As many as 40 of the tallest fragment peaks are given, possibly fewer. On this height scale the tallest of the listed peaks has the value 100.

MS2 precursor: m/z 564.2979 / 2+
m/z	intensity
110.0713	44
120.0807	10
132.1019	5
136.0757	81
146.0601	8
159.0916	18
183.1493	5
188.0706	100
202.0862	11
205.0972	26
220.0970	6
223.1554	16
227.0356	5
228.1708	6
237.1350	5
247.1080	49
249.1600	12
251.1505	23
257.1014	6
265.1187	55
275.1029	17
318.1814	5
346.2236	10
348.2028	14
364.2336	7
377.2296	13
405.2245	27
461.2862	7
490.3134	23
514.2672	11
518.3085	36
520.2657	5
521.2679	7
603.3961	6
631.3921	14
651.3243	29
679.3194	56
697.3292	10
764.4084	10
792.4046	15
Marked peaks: y1 +W 205.0972; y2 +L 318.1814; b6 697.3292; b2-H2O 275.1029; b6-H2O 679.3194; b7-H2O 792.4046; a2 265.1187; internal IH-CO 223.1554; internal IH 251.1505; internal PIH 348.2028; internal IHI 364.2336; internal GPIH 405.2245; internal PIHI 461.2862; Imm-H 110.0713; Imm-Y 136.0757; Imm-W 159.0916
Possible identities:
1) EYGPIHILW | 0.90
Theoretical neutral mass: 1126.5811 Da
Mass error: +0.1 ppm
Explained intensity: 52%
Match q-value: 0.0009
Residues whose order the peaks leave open: E1-H6

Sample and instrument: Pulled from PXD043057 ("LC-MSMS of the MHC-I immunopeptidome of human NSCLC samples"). Sample species: Homo sapiens. The sample: material: lung tumor tissue; clinical group: non-small cell lung carcinoma; extract: MHC class I immunoprecipitation (W6/32), eluted peptides. Protease treatment was omitted before the peptides were measured. The mass spectrometer was orbitrap.